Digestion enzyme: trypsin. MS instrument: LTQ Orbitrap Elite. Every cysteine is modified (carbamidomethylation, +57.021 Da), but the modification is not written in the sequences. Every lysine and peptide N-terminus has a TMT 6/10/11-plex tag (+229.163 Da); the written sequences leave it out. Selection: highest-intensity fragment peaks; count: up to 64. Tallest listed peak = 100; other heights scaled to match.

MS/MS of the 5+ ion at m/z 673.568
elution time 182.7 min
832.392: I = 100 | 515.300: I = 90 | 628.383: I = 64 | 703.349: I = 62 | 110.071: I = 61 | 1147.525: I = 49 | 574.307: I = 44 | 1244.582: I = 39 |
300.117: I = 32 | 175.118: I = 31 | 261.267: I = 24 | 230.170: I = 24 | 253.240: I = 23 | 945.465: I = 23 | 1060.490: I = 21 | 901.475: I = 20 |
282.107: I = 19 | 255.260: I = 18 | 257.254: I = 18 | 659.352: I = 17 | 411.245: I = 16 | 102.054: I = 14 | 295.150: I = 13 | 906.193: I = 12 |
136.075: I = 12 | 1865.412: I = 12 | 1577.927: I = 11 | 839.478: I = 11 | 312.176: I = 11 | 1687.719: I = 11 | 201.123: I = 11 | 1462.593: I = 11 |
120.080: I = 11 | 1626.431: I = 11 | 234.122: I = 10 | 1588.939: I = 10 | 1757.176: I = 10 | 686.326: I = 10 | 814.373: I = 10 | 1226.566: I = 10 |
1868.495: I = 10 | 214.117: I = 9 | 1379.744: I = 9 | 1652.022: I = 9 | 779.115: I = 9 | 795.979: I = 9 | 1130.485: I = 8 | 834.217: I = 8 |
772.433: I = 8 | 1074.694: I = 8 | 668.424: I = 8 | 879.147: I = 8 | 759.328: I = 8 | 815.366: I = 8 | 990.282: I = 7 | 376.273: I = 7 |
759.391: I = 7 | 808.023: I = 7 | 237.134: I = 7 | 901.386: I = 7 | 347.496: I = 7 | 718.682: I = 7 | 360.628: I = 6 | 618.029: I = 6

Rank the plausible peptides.
* GLDIPNVKHVVNFDLPSDIEEYVHR	very high

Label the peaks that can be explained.
imm(E) 102.054, imm(H) 110.071, imm(F) 120.080, imm(Y) 136.075, y1 175.118, int NV 214.117, whole tag 230.170, int HV 237.134, int PSD-H2O 282.107, y2-NH3 295.150, int PSD 300.117, y2 312.176, y3 411.245, b3 515.300, y4 574.307, b4 628.383, int PNVK 668.424, y5-NH3 686.326, y5 703.349, y6-H2O 814.373, y6-NH3 815.366, y6 832.392, b6 839.478, y7 945.465, y8 1060.490, y9 1147.525, y10-H2O 1226.566, y10 1244.582

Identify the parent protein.
RNA helicase (MGAL_10B055358, A0A8B6C6W9), residues 671 to 695.